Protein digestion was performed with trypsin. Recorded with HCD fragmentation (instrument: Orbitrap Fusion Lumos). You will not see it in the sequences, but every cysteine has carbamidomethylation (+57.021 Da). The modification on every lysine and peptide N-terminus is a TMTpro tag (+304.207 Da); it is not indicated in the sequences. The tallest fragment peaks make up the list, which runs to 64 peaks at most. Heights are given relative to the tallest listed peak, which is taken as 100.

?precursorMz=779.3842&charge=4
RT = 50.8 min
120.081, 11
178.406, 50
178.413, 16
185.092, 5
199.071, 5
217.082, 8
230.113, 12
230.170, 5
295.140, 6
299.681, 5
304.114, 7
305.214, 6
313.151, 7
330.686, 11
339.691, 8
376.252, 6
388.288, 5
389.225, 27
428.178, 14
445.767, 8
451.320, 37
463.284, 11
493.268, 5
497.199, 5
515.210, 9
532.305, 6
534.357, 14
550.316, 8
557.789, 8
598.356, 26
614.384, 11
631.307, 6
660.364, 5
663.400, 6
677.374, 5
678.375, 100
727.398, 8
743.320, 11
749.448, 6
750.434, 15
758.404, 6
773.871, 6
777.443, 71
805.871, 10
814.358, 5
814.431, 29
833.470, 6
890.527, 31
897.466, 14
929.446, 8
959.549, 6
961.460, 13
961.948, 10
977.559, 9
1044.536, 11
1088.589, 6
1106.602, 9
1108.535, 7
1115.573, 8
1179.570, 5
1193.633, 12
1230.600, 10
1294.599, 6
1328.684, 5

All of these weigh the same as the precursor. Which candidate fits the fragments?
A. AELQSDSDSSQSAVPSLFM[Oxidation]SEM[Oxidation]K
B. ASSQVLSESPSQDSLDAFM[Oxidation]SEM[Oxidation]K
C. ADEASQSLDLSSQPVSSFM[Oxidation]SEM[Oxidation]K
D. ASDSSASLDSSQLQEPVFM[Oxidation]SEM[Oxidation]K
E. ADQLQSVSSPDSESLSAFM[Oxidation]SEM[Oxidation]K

Candidate B.

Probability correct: 99%
Fragment annotation: 451.320 [y1+] | 598.356 [y2+] | 299.681 [y2++] | 727.398 [y3+] | 814.431 [y4+] | 961.460 [y5+] | 1108.535 [y6+] | 1179.570 [y7+] | 1294.599 [y8+] | 376.252 [b1+] | 463.284 [b2+] | 550.316 [b3+] | 678.375 [b4+] | 777.443 [b5+] | 890.527 [b6+] | 977.559 [b7+] | 1106.602 [b8+] | 1193.633 [b9+] | 534.357 [y2-CH4SO+] | 663.400 [y3-CH4SO+] | 750.434 [y4-CH4SO+] | 897.466 [y5-CH4SO+] | 1044.536 [y6-CH4SO+] | 1115.573 [y7-CH4SO+] | 1230.600 [y8-CH4SO+] | 532.305 [b3-H2O+] | 660.364 [b4-H2O+] | 959.549 [b7-H2O+] | 1088.589 [b8-H2O+] | 749.448 [a5+] | 185.092 [internal SP] | 199.071 [internal SE-H2O] | 217.082 [internal SE] | 295.140 [internal PSQ-H2O] | 304.114 [internal SES] | 313.151 [internal PSQ] | 428.178 [internal PSQD] | 515.210 [internal PSQDS] | 120.081 [immonium F] | 305.214 [cleaved tag]